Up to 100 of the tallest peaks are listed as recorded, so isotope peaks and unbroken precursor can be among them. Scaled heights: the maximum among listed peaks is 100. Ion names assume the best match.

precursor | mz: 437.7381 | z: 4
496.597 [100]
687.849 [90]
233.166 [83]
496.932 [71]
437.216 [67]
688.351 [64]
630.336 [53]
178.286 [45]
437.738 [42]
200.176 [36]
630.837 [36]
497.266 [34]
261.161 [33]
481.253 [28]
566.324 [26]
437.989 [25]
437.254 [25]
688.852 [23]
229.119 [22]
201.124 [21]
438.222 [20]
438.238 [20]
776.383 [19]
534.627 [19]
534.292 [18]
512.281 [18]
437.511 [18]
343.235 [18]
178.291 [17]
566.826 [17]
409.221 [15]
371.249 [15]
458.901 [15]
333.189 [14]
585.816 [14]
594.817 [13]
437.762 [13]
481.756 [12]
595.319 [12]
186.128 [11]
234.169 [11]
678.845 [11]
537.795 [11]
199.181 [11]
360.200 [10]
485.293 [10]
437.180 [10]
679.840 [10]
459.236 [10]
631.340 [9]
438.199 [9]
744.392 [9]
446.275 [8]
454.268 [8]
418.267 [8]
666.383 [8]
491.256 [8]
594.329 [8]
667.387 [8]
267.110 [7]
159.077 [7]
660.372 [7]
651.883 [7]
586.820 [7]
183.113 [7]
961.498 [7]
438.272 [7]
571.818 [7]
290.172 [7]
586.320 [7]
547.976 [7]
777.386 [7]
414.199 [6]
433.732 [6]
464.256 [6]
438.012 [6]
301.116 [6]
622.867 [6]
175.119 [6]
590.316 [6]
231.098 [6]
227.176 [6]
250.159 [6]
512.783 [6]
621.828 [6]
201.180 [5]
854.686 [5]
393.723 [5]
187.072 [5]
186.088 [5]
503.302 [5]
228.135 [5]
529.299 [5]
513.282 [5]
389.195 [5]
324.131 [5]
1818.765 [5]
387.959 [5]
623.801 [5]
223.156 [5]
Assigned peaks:
y2 +E(+14.02)K: 290.17
y3 +K: 418.27
y5 +GD: 590.32
y7 +GE: 776.38
y9 +GK: 961.50
y9++: 481.25
y10++ +L: 537.80
y11++ +N: 594.82
y12++ +A: 630.34
y13++ +D: 687.85
y13+++: 458.90
y14++ +L: 744.39
y14+++: 496.60
y15+++ +L: 534.29
b2 +FL: 261.16
y3-NH3++: 201.12
y11-H2O++: 585.82
y12-NH3++: 621.83
y13-H2O++: 678.85
a2: 233.17
prec++++: 437.74
internal DA-CO: 159.08
internal AN: 186.09
internal DA: 187.07
internal LL-CO: 199.18
internal LL: 227.18
internal NL: 228.14
internal LD: 229.12
internal DAN: 301.12
internal LDAN: 414.20
a2 isotope: 234.17
prec++++ isotope: 437.99
y13+++ isotope: 459.24
y9++ isotope: 481.76
y14+++ isotope: 496.93
y14+++ 2nd isotope: 497.27
y15+++ isotope: 534.63
y11-H2O++ isotope: 586.32
y11-H2O++ 2nd isotope: 586.82
y11++ isotope: 595.32
y12++ isotope: 630.84
y12++ 2nd isotope: 631.34
y13++ isotope: 688.35
y13++ 2nd isotope: 688.85
y7 isotope: 777.39
Peptide: FLLDANLGKGEGDKE(+14.02)K, good, 85%; alternatively another sequence or form, speculative, 15%
Molecular formula: C77H126N20O26 | Precursor mass error: +4.6 ppm | Cleavages seen: 11 of 15 | Protein: Pyruvate kinase II (pykA, P21599) | Position in protein: 94-109 | Organism: Escherichia coli | Neutral mass: 1746.923 Da

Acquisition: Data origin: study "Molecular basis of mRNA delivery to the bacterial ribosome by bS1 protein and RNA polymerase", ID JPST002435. Sample: Escherichia coli. Recorded for this sample: fraction: peptide SEC fraction 9. Enzyme used for proteolysis: trypsin. Note that the data were acquired on Orbitrap Fusion Lumos with HCD fragmentation.